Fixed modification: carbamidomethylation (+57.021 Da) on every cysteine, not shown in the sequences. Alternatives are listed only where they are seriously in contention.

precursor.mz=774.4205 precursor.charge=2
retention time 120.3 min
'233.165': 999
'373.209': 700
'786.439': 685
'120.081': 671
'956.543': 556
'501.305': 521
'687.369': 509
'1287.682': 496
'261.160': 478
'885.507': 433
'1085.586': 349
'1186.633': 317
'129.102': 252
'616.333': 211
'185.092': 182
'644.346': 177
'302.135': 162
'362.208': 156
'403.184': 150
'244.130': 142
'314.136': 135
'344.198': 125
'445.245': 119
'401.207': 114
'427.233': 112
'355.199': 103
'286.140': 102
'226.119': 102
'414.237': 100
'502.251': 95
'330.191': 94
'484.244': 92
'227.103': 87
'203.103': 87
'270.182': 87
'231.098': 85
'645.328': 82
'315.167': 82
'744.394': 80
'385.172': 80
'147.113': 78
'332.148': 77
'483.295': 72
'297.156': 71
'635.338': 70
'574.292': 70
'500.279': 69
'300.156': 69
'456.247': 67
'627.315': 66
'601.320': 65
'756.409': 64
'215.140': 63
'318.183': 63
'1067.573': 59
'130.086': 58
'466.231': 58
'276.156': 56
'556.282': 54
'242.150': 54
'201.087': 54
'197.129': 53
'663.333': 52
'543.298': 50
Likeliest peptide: FLTTEAVVADKPEK - very high, 99%
Chemical formula: C70H114N16O23
Precursor mass error: +1.4 ppm
Share of listed intensity explained: 90%
Cleavages seen: 12 of 13
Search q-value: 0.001
Protein match: Chaperonin GroEL 2 (groEL2, P9WPE7)
Termini: one end was not made by the enzyme
Order not shown by the fragments: F1-L2
Annotation: 120.081: imm. F, 129.102: y1-H2O, 130.086: y1-NH3, 147.113: y1, 185.092: int TT-H2O, 197.129: int LT-H2O, 201.087: int EA, 203.103: int TT, 215.140: int LT, 227.103: int PE, 231.098: int TE, 233.165: a2, 244.130: int DK, 261.160: b2, 270.182: int AVV, 276.156: y2, 286.140: int VAD, 300.156: int EAV, 302.135: int TEA, 314.136: int TTE-H2O, 315.167: int ADK, 332.148: int TTE, 344.198: b3-H2O, 355.199: y3-H2O, 362.208: b3, 373.209: y3, 401.207: int TEAV, 403.184: int TTEA, 414.237: int VADK, 445.245: b4-H2O, 483.295: y4-H2O, 501.305: y4, 543.298: y10^2, 574.292: b5-H2O, 616.333: y5, 635.338: y12-H2O^2, 644.346: y12^2, 645.328: b6-H2O, 663.333: b6, 687.369: y6, 744.394: b7-H2O, 786.439: y7, 885.507: y8, 956.543: y9, 1067.573: y10-H2O, 1085.586: y10, 1186.633: y11, 1287.682: y12

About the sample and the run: The biological material was derived from Mycobacterium tuberculosis H37Rv. Proteins were cut into peptides with trypsin. Measured on Orbitrap Eclipse.